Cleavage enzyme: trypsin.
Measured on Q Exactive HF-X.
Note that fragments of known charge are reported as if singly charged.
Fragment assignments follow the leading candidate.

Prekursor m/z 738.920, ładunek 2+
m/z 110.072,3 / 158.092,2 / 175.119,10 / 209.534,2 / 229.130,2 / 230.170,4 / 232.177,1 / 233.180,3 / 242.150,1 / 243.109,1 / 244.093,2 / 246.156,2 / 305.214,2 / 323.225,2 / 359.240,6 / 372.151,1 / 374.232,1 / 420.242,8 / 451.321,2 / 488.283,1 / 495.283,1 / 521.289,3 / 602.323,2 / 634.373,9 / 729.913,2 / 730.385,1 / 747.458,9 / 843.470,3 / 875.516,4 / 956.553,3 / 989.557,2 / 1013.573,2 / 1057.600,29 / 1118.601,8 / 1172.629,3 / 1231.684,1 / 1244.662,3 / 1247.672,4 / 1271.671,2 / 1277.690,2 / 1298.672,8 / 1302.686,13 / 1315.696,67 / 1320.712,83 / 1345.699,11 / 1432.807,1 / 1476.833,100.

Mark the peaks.
175.119  y1
246.156  y2
359.240  y3
488.283  y4
602.323  y5
730.385  y6
843.470  y7
956.553  y8
1057.600  y9
420.242  b1
521.289  b2
634.373  b3
747.458  b4
875.516  b5
989.557  b6
1118.601  b7
1231.684  b8
158.092  y1-NH3
229.130  y2-NH3
729.913  prec-H2O++
1476.833  prec
372.151  int. QNE
305.214  whole tag

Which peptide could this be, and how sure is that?
[TMTpro]-DTLLQNEIAR
Certainty: secure, 99%

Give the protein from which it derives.
Plakophilin-2 (PKP2, A0A9F2NCH8), residues 701 to 710.

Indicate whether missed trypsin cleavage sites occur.
There are none.

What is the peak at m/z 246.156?
Peak at m/z 246.156, assigned y2: the last 2 residues (AR), charge 1+.

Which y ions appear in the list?
y1, y2, y3, y4, y5, y6, y7, y8 and y9.